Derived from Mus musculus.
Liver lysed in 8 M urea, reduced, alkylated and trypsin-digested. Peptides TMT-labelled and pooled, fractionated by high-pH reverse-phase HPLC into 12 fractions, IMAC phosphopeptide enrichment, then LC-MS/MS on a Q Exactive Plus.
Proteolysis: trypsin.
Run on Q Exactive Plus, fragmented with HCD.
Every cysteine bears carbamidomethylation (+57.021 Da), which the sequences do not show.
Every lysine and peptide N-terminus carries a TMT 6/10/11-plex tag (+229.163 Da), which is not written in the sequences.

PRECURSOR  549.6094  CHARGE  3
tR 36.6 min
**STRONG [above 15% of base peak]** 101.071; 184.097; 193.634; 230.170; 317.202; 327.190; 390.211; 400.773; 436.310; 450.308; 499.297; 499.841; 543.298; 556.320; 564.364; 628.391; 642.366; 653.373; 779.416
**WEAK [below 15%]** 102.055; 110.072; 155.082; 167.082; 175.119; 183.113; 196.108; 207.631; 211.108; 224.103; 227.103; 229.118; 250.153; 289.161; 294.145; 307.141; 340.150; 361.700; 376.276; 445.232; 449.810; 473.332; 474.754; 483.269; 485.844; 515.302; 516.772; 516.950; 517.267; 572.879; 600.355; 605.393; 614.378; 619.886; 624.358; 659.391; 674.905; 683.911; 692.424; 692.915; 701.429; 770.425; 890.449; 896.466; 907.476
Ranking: {"SPEVQGS(ph)PGPLNR": "almost certain"}
Modifications: phosphorylation on S7; Mass error: +2.2 ppm; Neutral mass: 1645.806 Da
Annotated peaks: 175.119 is y1; 289.161 is y2; 499.297 is y4; 250.153 is y4++; 556.320 is y5; 653.373 is y6; 327.190 is y6++; 317.202 is b1; 543.298 is b3; 642.366 is b4; 770.425 is b5; 361.700 is y7-H3PO4++; 779.416 is y8-H3PO4; 390.211 is y8-H3PO4++; 907.476 is y9-H3PO4; 624.358 is b4-H2O; 896.466 is b7-H3PO4; 515.302 is a3; 516.950 is precursor-H3PO4+++; 155.082 is int(PG); 211.108 is int(EV-H2O); 227.103 is int(PE); 229.118 is int(EV); 101.071 is imm(Q); 102.055 is imm(E); 230.170 is intact tag